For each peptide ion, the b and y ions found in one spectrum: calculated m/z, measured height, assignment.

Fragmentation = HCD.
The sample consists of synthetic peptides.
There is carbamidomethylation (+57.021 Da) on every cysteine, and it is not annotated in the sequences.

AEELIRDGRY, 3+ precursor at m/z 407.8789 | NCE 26
201.087[11] = b2
330.130[1] = b3
333.670[3] = y5++
390.212[5] = y6++
395.204[4] = y3
446.754[13] = y7++
510.231[1] = y4
511.275[100] = y8++
575.796[48] = y9++

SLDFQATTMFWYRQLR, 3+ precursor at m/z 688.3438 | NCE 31
175.119[8] = y1
201.123[20] = b2
316.150[26] = b3
416.262[2] = y3
461.256[2] = y6++
463.219[1] = b4
534.791[2] = y7++
600.311[4] = y8++
650.835[7] = y9++
701.358[26] = y10++
736.877[66] = y11++
800.906[55] = y12++
874.440[49] = y13++
931.954[100] = y14++

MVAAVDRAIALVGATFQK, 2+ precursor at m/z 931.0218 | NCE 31
147.113[33] = y1
275.171[50] = y2
302.153[17] = b3
373.190[17] = b4
422.240[67] = y3
499.776[17] = b10++
523.287[50] = y4
556.318[33] = b11++
634.363[17] = b13++
637.883[33] = y12++
651.346[100] = y6
750.414[33] = y7
863.499[17] = y8
927.508[50] = b9
934.536[33] = y9
998.545[50] = b10
1111.629[67] = b11
1210.698[67] = b12
1267.719[17] = b13
1338.756[33] = b14
1439.804[17] = b15
1586.872[17] = b16

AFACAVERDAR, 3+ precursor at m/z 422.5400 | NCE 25
219.113[9] = b2
246.156[23] = y2
408.720[5] = y7++
488.735[19] = y8++
524.254[100] = y9++
597.788[14] = y10++

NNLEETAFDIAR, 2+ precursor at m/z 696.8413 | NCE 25
175.119[6] = y1
229.093[100] = b2
246.156[12] = y2
342.177[66] = b3
359.240[11] = y3
471.220[19] = b4
474.267[17] = y4
582.798[4] = y10++
600.262[7] = b5
621.336[33] = y5
639.820[2] = y11++
692.373[36] = y6
701.310[4] = b6
772.347[2] = b7
793.420[53] = y7
922.463[68] = y8
1051.505[93] = y9
1164.589[39] = y10

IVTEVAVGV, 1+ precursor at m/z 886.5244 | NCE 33
175.108[7] = y2
213.160[71] = b2
274.176[10] = y3
314.207[40] = b3
345.213[2] = y4
443.250[100] = b4
542.318[44] = b5
613.356[44] = b6
712.424[5] = b7
769.445[2] = b8

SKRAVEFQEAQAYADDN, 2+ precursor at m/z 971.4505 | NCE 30
133.061[37] = y1
248.088[57] = y2
363.115[32] = y3
372.235[11] = b3
434.152[44] = y4
443.272[13] = b4
538.280[17] = b9++
542.341[43] = b5
573.799[32] = b10++
597.215[55] = y5
637.828[70] = b11++
668.252[22] = y6
671.383[48] = b6
673.347[100] = b12++
754.878[47] = b13++
790.397[33] = b14++
796.311[11] = y7
818.452[31] = b7
847.910[15] = b15++
946.510[59] = b8
1075.553[56] = b9
1146.590[57] = b10
1274.649[81] = b11
1345.686[65] = b12
1508.749[28] = b13